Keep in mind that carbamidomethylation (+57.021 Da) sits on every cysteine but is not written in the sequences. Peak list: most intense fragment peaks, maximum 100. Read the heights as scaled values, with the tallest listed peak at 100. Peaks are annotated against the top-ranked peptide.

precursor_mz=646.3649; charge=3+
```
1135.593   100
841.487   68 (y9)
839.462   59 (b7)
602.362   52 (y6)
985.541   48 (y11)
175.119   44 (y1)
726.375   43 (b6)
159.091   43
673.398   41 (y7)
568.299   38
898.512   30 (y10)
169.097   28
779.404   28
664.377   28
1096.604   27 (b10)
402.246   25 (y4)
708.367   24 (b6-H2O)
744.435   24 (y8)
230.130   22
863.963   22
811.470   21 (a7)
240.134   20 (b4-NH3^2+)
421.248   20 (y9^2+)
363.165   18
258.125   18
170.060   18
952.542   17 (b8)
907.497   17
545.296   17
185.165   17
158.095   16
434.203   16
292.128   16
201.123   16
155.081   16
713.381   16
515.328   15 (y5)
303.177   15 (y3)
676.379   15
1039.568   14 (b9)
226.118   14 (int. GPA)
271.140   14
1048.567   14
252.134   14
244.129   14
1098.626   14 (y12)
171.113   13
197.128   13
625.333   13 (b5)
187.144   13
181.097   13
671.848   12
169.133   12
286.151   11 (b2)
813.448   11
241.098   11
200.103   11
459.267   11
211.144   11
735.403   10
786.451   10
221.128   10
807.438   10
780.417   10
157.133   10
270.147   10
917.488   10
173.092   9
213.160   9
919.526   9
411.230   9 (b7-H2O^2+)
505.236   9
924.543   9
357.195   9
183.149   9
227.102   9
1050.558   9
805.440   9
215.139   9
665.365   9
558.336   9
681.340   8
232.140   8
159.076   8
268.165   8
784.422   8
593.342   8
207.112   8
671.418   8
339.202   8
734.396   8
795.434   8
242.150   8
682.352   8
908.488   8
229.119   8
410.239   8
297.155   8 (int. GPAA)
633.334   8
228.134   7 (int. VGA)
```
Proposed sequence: ERPIETILSGPAASIVGAR 98%
Formula: C84H145N25O27; Monoisotopic mass: 1936.0742 Da; Mass error: -0.7 ppm; Intensity explained: 40%; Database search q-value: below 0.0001; Order not fixed by the main ion series: E1-R2, P3-E5, G17-A18

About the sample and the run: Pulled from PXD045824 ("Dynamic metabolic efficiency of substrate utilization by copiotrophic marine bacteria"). Species in the dataset: Alteromonas macleodii and Ruegeria pomeroyi DSS-3. Recorded for this sample: strain: DSS-3; material: cells; medium: glucose + acetate. Proteins were digested with trypsin. The measurements were made on Orbitrap Fusion.